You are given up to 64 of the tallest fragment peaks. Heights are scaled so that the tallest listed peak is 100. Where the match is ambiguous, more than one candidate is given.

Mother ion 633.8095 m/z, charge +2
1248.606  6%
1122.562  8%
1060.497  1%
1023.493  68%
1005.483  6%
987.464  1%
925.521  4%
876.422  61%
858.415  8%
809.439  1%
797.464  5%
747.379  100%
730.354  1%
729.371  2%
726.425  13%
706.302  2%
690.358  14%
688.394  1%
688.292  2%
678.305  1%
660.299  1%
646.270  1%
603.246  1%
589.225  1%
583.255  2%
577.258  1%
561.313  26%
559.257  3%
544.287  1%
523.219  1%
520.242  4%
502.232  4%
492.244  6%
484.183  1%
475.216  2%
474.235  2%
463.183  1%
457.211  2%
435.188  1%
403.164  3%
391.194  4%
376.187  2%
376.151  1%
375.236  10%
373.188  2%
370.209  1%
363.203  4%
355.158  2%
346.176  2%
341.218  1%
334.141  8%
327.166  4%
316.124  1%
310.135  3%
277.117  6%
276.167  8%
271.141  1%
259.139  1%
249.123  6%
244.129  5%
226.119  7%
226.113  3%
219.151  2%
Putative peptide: GSVFEGEWVTR
Confidence: 99%
PTMs: none
Mass error: +0.3 ppm
Explained intensity: 84%
Backbone bonds with an ion: 8 of 10
Source protein: OAR protein (CCNA_00974, A0A0H3C6X0)
Labelled peaks:
b3-H2O	226.12
b3	244.13
internal FE-CO	249.12
y2-NH3	259.14
y2	276.17
internal FE	277.12
internal FEG	334.14
a4	363.20
b4-H2O	373.19
y3	375.24
internal VFE	376.19
b4	391.19
internal FEGE	463.18
a5	492.24
b5-H2O	502.23
b5	520.24
y4-NH3	544.29
b6-H2O	559.26
y4	561.31
b6	577.26
b7-H2O	688.29
y5	690.36
b7	706.30
y6-H2O	729.37
y6-NH3	730.35
y6	747.38
y7-H2O	858.42
y7	876.42
y8-H2O	1005.48
y8	1023.49
y9	1122.56

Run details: Organism(s): Caulobacter vibrioides NA1000. Recorded for this sample: strain: NA1000; material: whole cells. Digestion protease: trypsin. Instrument of acquisition: timsTOF Pro.